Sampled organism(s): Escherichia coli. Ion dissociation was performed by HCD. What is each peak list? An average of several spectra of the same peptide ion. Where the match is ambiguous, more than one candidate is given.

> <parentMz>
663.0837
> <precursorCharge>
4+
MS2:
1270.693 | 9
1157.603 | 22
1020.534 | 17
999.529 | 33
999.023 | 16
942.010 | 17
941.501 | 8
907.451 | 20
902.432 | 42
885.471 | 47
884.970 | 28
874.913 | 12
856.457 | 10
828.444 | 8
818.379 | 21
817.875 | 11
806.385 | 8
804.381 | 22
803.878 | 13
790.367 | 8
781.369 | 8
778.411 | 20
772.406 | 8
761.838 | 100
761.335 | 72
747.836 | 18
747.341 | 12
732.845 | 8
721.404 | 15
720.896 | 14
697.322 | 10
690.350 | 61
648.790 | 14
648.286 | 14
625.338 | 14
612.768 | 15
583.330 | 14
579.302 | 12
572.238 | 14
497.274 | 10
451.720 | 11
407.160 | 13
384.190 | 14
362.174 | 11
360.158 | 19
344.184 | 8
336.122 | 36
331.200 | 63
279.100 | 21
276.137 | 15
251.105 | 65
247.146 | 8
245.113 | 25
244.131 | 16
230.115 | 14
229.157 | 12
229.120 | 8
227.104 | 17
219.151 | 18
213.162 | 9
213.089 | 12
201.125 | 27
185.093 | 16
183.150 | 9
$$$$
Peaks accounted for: y7 (907.451), y8 +I (1020.534), y9 +H (1157.603), y9++ (579.302), y10 +L (1270.693), y12++ +GL (720.896), y13++ +D (778.411), y15++ +GV (856.457), y16++ +G (884.970), y17++ +L (941.501), y18++ +D (999.023), b2 +DY (279.100), b3 +G (336.122), b4 +A (407.160), a2 (251.105), internal-GAF (276.137), internal-FVD (362.174), y12++ iso1 (721.404), y16++ iso1 (885.471), y17++ iso1 (942.010), y18++ iso1 (999.529)
What it could be:
- DYGAFVDLGGVDGLLHITDMAWKR 99%
Modifications: none; Elemental formula: C120H181N31O35S; Monoisotopic mass: 2648.3057 Da; Share of listed intensity explained: 35%; Bonds covered: 13 of 23